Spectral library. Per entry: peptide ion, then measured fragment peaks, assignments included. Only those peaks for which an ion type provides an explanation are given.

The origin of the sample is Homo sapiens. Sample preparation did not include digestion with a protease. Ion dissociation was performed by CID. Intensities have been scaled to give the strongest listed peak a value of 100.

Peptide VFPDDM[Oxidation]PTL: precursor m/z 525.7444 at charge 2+
215.14 3 y2-18
219.15 25 a2
233.15 2 y2
247.14 45 b2
328.11 2 internal PDD
330.20 82 y3
459.22 5 b4
477.24 24 y4
493.74 2 precursor-64^2
574.25 19 b5
592.26 7 y5
673.25 10 internal PDDM[Oxidation]PT
721.28 100 b6
786.33 60 y7-18
804.34 68 y7
901.38 3 b8-18
919.39 24 b8
Assignment confidence: 99%

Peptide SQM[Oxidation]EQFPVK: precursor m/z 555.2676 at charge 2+
216.10 37 b2
343.23 79 y3
363.13 6 b3
405.14 6 internal QM[Oxidation]E
447.72 7 y7^2
490.30 50 y4
492.17 6 b4
523.27 24 precursor-64^2
618.36 19 y5
620.23 22 b5
747.40 48 y6
749.29 20 b6-18
750.28 7 b6-17
767.30 41 b6
894.44 100 y7
946.39 5 b8-17
963.42 31 b8
Assignment confidence: 99%

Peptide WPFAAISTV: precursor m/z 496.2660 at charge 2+
189.09 9 internal ST
219.13 9 y2
288.15 11 y3-18
306.17 53 y3
401.24 4 y4-18
419.25 29 y4
573.28 40 b5
686.37 100 b6
773.40 14 b7
856.43 3 b8-18
874.44 30 b8
Assignment confidence: 99%